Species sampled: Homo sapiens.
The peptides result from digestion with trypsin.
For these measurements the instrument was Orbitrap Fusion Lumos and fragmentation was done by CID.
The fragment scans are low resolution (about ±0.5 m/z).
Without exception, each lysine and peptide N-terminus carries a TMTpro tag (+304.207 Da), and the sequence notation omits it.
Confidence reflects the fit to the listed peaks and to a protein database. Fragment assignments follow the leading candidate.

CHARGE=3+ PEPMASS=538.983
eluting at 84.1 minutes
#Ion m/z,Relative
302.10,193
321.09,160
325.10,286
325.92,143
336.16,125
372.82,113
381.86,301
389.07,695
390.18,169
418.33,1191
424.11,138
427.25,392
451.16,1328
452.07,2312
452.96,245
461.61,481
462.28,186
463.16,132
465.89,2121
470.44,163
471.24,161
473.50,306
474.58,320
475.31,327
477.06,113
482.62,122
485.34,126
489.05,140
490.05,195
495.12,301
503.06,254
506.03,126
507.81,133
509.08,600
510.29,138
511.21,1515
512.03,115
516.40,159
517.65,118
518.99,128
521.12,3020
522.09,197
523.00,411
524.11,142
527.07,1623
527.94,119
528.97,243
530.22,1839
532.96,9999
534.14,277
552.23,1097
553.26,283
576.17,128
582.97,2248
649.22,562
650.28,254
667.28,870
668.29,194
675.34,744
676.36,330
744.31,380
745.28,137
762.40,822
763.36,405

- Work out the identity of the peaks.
  y1 = 451.16, y2 = 552.23, y3 = 667.28, y4^2+ = 427.25, b4 = 675.34, b5 = 762.40, b8^2+ = 582.97, y6-18^2+ = 511.21, b6-18^2+ = 465.89, b1 or y4-18^2+ = 418.33, prec-18^3+ = 532.96, y2 isotope = 553.26, y3 isotope = 668.29, b4 isotope = 676.36, b5 isotope = 763.36

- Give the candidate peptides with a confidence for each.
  {"LASVSWDTK": "99%"}